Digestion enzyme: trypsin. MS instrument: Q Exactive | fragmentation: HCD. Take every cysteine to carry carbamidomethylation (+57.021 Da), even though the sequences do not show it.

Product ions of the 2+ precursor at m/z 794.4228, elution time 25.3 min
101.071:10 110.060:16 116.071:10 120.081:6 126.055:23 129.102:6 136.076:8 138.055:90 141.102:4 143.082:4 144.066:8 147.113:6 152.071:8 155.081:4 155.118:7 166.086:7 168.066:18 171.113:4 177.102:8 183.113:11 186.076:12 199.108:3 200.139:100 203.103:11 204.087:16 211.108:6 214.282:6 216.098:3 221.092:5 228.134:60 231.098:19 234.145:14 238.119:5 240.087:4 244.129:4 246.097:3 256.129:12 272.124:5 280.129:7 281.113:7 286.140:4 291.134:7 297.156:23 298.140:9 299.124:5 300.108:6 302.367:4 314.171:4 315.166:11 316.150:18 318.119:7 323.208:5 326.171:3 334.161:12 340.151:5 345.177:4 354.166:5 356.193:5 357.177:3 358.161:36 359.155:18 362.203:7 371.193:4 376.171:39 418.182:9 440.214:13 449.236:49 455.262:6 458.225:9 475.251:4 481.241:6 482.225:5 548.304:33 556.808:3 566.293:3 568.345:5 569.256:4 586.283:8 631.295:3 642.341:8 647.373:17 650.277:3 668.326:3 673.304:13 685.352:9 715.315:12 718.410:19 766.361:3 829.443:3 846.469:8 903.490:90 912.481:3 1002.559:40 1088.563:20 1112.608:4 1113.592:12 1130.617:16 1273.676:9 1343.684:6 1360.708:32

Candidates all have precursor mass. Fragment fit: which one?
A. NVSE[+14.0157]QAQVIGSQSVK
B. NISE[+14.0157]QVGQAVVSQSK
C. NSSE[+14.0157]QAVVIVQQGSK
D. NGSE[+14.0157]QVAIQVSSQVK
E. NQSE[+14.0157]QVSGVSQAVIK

Answer: B

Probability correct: 0.90
Assigned peaks:
200.139 a(2)
903.490 y(9)
228.134 b(2)
449.236 y(4)
1002.559 y(10)
548.304 y(5)
1360.708 y(13)
297.156 b(3)-H2O
718.410 y(7)
231.098 internal SE[+14.0157]
359.155 internal SE[+14.0157]Q
647.373 y(6)
1130.617 y(11)
234.145 y(2)
440.214 b(4)-H2O
1113.592 y(11)-NH3
315.166 b(3)
203.103 internal SE[+14.0157]-CO
101.071 immonium Q
1273.676 y(12)
458.225 b(4)
685.352 b(6)
298.140 b(3)-NH3
586.283 b(5)
846.469 y(8)
362.203 y(3)
1343.684 y(13)-NH3
147.113 y(1)
129.102 y(1)-H2O
211.108 b(2)-NH3
272.124 internal E[+14.0157]Q
356.193 internal VGQA
244.129 internal E[+14.0157]Q-CO
1112.608 y(11)-H2O
569.256 b(5)-NH3
371.193 internal E[+14.0157]QV
171.113 internal AV
345.177 y(3)-NH3
829.443 y(8)-NH3
216.098 internal SQ
668.326 b(6)-NH3
556.808 y(11)-H2O^2